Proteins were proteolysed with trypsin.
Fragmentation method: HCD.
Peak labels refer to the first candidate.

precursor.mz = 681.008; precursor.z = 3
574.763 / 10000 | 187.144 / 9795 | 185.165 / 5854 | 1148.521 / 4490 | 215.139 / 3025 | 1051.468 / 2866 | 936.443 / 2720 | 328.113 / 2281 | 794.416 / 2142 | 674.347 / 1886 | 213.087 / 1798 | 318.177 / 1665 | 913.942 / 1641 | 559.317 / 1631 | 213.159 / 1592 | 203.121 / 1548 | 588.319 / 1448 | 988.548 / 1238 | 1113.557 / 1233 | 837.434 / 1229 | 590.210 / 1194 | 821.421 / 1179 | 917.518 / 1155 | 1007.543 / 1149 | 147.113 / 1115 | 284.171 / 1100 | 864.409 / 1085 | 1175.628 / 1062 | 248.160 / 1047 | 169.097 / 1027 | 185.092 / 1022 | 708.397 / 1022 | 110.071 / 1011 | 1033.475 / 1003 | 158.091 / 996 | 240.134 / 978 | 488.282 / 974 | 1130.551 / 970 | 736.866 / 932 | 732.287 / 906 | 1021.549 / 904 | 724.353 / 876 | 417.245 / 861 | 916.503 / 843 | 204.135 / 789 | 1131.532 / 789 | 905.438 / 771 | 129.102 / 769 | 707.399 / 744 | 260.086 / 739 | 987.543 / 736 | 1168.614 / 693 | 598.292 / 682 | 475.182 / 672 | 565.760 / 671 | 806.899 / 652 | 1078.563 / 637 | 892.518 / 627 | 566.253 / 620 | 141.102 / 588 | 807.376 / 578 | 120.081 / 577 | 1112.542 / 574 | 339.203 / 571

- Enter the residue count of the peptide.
  Residue count: 18.

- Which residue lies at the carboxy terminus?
  K, that is, lysine.

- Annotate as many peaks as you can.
  immonium H (110.071); immonium F (120.081); y1-H2O (129.102); y1 (147.113); a2 (187.144); b2 (215.139); y2 (284.171); y5 (598.292); y7 (794.416); y14^2 (806.899); y15^2 (864.409); y16-NH3^2 (905.438); y16^2 (913.942); y9 (1021.549); y10 (1168.614)

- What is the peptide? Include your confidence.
  TIVDGYSHFNLPVAQDHK
Certainty: confident

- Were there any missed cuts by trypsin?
  Zero.

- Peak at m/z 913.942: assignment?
  The identity of the m/z 913.942 peak is y16^2: the last 16 residues (VDGYSHFNLPVAQDHK), charge 2+.

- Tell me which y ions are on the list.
  y1, y2, y5, y7, y9, y10, y14, y15 and y16.

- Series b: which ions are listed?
  b2.